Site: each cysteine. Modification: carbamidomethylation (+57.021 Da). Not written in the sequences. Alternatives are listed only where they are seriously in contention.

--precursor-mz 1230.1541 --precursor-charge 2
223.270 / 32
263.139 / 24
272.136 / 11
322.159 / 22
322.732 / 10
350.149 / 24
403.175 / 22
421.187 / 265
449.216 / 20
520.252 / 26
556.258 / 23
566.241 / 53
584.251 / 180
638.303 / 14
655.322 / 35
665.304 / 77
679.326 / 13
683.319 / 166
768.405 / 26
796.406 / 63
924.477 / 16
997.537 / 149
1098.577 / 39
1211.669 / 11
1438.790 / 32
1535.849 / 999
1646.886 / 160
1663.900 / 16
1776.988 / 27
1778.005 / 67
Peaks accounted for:
997.537 y8
1098.577 y9 +T
1211.669 y10 +L
1438.790 y13 +GGI
1535.849 y14 +P
1663.900 y15 +Q
1776.988 y16 +L
421.187 b3 +SFW
584.251 b4 +Y
683.319 b5 +V
796.406 b6 +L
1646.886 y15-NH3
403.175 b3-H2O
566.241 b4-H2O
665.304 b5-H2O
556.258 a4
655.322 a5
768.405 a6
263.139 YV internal
350.149 WY internal
449.216 WYV internal
Suggested sequence: SFWYVLQPGGILTPVSEYKFK
Chance of being right: 90%
Modified residues: none | Formula: C121H175N25O30 | Precursor error: -0.0 ppm | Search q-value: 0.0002 | Source protein: Threonine--tRNA ligase (thrS, A0A060HL75) | Position in protein: 169-189 | Species: Nitrososphaera viennensis | Neutral mass: 2458.294 Da | Residues the ladder does not order: S1-W3, G9-I11, P14-K21

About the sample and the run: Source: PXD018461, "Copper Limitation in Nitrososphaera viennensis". Organism of origin: Nitrososphaera viennensis EN76. Sample details: strain: EN76; material: cells; treatment: copper limitation (TETA chelator); time: 13 days; extract: TRIzol protein extract. The protein sample was treated with trypsin for digestion. Instrument: Q Exactive Plus. Charge deconvolution was applied to those fragments whose charge was readable.